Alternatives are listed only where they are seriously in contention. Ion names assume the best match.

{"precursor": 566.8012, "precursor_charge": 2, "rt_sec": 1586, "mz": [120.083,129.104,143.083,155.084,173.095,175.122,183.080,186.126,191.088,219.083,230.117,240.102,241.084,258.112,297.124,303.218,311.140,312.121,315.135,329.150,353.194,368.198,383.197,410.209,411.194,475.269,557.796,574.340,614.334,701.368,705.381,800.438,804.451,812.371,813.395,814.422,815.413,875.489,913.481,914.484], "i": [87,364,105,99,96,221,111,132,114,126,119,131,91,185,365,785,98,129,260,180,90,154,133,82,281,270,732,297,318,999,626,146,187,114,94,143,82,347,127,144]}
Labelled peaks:
y2	303.218
precursor-H2O^2+	557.796
y6	705.381
y8	875.489
y5	574.340
b4-NH3	411.194
y4	475.269
y1	175.122
y7	804.451
b2	258.112
b3	329.150
b2-H2O	240.102
b3-NH3	312.121
a2	230.117
b8-H2O	812.371
b3-H2O	311.140
b2-NH3	241.084
y6^2+	353.194
b4-H2O	410.209
Putative peptide: QEAVMVGDKR
Confidence: confident
Mods: none; Elemental formula: C46H81N15O16S; Error: +15.2 ppm; Protein match: Lipid II isoglutaminyl synthase (glutamine-hydrolyzing) subunit MurT (murT, A0A1D2LSK5); Residues: 307-316; Organism: Brochothrix thermosphacta; Residues whose order the peaks leave open: Q1-E2, G7-D8

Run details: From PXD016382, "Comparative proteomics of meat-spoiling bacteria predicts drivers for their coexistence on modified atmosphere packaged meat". Proteins were subjected to digestion with trypsin. Mass spectrometer: Q Exactive HF-X. Fragmentation method: HCD.